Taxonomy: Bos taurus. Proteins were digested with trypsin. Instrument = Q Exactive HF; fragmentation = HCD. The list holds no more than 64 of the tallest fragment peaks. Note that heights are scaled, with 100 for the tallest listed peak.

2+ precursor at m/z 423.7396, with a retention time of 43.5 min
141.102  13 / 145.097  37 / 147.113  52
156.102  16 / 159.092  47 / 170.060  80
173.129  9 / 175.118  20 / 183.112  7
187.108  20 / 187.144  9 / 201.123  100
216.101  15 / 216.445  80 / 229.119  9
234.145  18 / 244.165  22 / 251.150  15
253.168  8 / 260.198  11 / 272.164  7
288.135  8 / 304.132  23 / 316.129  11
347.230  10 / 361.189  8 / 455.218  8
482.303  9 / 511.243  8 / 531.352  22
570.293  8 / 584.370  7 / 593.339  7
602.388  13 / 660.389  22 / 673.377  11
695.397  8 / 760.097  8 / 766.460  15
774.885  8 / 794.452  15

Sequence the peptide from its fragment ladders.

At charge 2+, a precursor m/z of 423.7396 gives a neutral mass of 845.465 Da.

y ladder from the C-terminus, baseline water + proton = 19.018:
y1 147.113: +128.095 = K
y2 234.145: +87.032 = S
y3 347.230: +113.085 = L/I
y5 531.352: +184.122 = a gap, perhaps A + L/I
y6 660.389: +129.037 = E
From the end of the y ladder to the whole peptide (MH+): 186.08 = W

Result: WE[184.122 Da]LSK, incomplete where a mass is shown. L is written for L/I.

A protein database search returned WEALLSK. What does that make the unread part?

The gap of 184.122 is AL, calculated 184.121.
Calculated mass 845.465 Da; observed 845.465 Da.

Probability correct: 95%
Ions assigned: y1 at 147.113; W immonium at 159.092; y2 at 234.145; a2 at 288.135; b2 at 316.129; y3 at 347.230; y5 at 531.352; y6 at 660.389